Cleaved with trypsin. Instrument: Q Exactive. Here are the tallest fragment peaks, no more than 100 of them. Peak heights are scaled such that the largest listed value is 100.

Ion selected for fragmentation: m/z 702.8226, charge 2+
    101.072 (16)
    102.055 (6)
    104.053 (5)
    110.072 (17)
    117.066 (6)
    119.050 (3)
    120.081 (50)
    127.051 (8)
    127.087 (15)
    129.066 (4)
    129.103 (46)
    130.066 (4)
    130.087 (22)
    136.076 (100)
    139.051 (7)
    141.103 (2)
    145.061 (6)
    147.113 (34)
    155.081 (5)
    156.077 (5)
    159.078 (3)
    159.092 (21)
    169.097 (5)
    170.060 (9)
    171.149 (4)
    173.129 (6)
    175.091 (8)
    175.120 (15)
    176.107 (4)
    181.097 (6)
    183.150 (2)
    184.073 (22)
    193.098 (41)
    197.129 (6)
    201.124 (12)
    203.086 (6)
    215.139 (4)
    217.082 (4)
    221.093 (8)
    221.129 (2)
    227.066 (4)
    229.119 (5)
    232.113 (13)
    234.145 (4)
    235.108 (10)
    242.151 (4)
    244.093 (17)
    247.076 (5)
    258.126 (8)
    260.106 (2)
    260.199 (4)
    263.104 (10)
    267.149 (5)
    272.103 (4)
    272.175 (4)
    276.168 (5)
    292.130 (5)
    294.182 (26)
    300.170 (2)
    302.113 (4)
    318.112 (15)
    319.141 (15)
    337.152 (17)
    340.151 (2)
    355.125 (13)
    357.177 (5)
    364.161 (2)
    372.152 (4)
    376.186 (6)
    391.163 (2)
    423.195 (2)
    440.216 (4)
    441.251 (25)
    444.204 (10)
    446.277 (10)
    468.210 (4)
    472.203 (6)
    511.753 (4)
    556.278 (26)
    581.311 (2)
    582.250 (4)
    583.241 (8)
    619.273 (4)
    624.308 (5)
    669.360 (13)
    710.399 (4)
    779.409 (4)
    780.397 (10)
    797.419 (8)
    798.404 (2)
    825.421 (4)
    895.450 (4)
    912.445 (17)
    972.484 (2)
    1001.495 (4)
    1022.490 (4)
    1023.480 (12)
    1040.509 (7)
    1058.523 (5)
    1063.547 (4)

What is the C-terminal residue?
Lysine, K.

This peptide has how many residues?
Residue count: 12.

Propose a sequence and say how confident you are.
{"GSGYQDQIDFFK": "99%"}

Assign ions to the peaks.
101.072 → imm. Q
117.066 → a2
120.081 → imm. F
127.051 → b2-H2O
129.103 → y1-H2O
130.087 → y1-NH3
136.076 → imm. Y
145.061 → b2
147.113 → y1
184.073 → b3-H2O
193.098 → internal-GY-CO
201.124 → internal-ID-CO
221.093 → internal-GY
229.119 → internal-ID
235.108 → internal-DF-CO
242.151 → internal-QI
244.093 → internal-QD
263.104 → internal-DF
292.130 → internal-YQ
294.182 → y2
357.177 → internal-DQI
372.152 → internal-QDQ
376.186 → internal-IDF
441.251 → y3
472.203 → internal-DQID
511.753 → y8-H2O^2
556.278 → y4
669.360 → y5
779.409 → y6-H2O
780.397 → y6-NH3
797.419 → y6
912.445 → y7
1022.490 → y8-H2O
1023.480 → y8-NH3
1040.509 → y8

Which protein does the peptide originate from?
1,3-beta-glucanosyltransferase (gel-3, Q1K677), residues 240 to 251.

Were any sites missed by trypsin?
It has none.